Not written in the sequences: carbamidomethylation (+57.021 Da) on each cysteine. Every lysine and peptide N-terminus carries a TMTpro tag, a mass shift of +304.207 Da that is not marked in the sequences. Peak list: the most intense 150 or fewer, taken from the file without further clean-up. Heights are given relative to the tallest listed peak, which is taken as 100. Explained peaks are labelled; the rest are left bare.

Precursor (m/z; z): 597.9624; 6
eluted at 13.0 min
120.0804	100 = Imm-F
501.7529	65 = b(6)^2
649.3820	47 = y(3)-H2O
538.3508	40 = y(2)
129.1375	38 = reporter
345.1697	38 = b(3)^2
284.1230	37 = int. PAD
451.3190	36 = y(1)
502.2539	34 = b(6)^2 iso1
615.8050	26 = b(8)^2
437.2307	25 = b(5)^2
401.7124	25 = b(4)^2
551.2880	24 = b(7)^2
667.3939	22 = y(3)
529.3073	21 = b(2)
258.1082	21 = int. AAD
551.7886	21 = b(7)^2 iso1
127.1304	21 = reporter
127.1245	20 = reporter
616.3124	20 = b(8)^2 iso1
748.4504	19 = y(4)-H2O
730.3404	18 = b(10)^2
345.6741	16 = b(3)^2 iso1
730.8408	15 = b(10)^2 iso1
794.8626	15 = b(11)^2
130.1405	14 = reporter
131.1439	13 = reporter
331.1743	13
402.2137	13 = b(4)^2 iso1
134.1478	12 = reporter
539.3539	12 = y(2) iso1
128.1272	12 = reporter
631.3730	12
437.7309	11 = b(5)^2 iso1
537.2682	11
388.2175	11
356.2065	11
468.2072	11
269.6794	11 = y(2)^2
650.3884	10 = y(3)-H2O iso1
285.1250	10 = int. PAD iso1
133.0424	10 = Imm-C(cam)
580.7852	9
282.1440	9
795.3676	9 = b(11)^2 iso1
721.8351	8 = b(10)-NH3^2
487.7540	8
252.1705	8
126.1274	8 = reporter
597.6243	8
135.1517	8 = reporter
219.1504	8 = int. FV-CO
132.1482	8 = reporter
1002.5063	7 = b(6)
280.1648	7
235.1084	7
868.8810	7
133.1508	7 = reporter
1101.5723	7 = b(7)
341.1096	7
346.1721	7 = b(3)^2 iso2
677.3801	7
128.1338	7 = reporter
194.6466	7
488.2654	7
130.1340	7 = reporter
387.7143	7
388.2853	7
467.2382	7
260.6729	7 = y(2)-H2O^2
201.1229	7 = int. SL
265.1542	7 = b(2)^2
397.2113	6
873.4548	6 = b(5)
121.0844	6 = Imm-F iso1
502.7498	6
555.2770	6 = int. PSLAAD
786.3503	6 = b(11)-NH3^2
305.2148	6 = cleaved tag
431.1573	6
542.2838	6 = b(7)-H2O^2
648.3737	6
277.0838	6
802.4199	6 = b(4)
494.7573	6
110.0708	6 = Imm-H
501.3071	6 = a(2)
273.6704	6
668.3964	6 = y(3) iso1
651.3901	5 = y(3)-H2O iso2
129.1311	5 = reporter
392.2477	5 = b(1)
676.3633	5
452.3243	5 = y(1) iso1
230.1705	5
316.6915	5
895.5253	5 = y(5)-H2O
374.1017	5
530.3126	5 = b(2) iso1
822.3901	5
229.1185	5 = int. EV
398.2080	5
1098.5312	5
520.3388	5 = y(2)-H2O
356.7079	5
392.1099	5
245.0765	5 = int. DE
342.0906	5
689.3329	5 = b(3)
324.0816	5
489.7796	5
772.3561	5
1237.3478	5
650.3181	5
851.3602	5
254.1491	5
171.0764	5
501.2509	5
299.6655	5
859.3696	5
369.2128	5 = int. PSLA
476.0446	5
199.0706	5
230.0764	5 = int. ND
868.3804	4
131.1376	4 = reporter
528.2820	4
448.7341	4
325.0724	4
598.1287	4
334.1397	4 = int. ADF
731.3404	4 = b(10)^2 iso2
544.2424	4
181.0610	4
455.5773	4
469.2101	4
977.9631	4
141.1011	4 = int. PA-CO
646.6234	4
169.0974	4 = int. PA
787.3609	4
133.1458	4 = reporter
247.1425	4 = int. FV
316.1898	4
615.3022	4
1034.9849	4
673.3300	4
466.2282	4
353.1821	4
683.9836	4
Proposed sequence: SHCIAEVENDEMPADLPSLAADFVESK
Reliability: high
Chemical formula: C142[13C]14H246N34[15N]4O53S2
Precursor error: -5.8 ppm
Intensity explained: 74%
Backbone bonds with an ion: 13 of 26
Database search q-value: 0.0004
Order taken from the database: N9-D10, M12-V24

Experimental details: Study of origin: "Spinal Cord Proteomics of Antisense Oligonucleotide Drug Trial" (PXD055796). Source species: Homo sapiens. Sample details: run type: fraction series; material: spinal cord tissue; extract: high-pH reversed-phase peptide fraction; fraction: 58. The digestion used trypsin. MS/MS on Orbitrap Astral, fragmentation by HCD.